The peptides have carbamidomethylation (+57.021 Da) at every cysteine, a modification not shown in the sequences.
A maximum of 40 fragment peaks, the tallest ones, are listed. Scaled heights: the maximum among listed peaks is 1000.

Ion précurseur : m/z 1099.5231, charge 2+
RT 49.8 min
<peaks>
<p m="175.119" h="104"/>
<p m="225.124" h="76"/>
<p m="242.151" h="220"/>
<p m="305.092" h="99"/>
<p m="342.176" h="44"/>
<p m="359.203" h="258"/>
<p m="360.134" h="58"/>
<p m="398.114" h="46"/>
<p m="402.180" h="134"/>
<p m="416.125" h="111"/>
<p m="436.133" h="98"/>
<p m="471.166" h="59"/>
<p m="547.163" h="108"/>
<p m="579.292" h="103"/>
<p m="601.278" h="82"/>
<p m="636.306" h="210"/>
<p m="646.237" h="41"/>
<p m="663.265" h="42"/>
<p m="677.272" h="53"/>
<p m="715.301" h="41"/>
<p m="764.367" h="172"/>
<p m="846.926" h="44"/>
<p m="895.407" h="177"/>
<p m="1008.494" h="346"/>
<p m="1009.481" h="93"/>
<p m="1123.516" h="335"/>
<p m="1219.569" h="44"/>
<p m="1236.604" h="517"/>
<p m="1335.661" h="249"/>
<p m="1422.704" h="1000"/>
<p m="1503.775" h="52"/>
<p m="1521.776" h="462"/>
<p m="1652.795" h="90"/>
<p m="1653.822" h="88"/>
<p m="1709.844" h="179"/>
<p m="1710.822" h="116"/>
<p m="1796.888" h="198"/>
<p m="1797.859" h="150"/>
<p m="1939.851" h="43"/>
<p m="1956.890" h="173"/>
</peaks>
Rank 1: LQCSGMVSVLDLMQGGYPSR (confidence 99%)
Modified residues: only the fixed ones | Molecular formula: C92H152N26O30S3 | Theoretical neutral mass: 2197.0330 Da | Precursor error: -0.6 ppm | Matched intensity: 83% | Bond coverage: 16 of 19 | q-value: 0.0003 | From protein: Unconventional myosin-VI (MYO6, Q9UM54) | Protein's organism: Homo sapiens | Neutral mass: 2197.032 Da | Stretches of unproven order: L1-Q2, G16-Y17, P18-S19
Interpreted peaks:
<peaks>
<p m="175.119" h="104"/> (y1)
<p m="225.124" h="76"/> (b2-NH3)
<p m="242.151" h="220"/> (b2)
<p m="305.092" h="99"/> (internal CSG)
<p m="342.176" h="44"/> (y3-NH3)
<p m="359.203" h="258"/> (y3)
<p m="360.134" h="58"/> (?)
<p m="398.114" h="46"/> (?)
<p m="402.180" h="134"/> (b3)
<p m="416.125" h="111"/> (?)
<p m="436.133" h="98"/> (internal CSGM)
<p m="471.166" h="59"/> (?)
<p m="547.163" h="108"/> (?)
<p m="579.292" h="103"/> (y5)
<p m="601.278" h="82"/> (?)
<p m="636.306" h="210"/> (y6)
<p m="646.237" h="41"/> (?)
<p m="663.265" h="42"/> (?)
<p m="677.272" h="53"/> (b6)
<p m="715.301" h="41"/> (?)
<p m="764.367" h="172"/> (y7)
<p m="846.926" h="44"/> (?)
<p m="895.407" h="177"/> (y8)
<p m="1008.494" h="346"/> (y9)
<p m="1009.481" h="93"/> (?)
<p m="1123.516" h="335"/> (y10)
<p m="1219.569" h="44"/> (y11-NH3)
<p m="1236.604" h="517"/> (y11)
<p m="1335.661" h="249"/> (y12)
<p m="1422.704" h="1000"/> (y13)
<p m="1503.775" h="52"/> (y14-H2O)
<p m="1521.776" h="462"/> (y14)
<p m="1652.795" h="90"/> (y15)
<p m="1653.822" h="88"/> (?)
<p m="1709.844" h="179"/> (y16)
<p m="1710.822" h="116"/> (?)
<p m="1796.888" h="198"/> (y17)
<p m="1797.859" h="150"/> (?)
<p m="1939.851" h="43"/> (y18-NH3)
<p m="1956.890" h="173"/> (y18)
</peaks>

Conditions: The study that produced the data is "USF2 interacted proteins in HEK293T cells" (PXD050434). The biological material was derived from Homo sapiens. Recorded for this sample: strain: HEK293T; material: cells; genotype: overexpression of GFP-USF2; treatment: GFP-Trap pull-down (bait GFP-USF2); extract: GFP-Trap eluate. The digesting enzyme was trypsin. The fragmentation method was HCD, and the measurements were made on Orbitrap Exploris 240.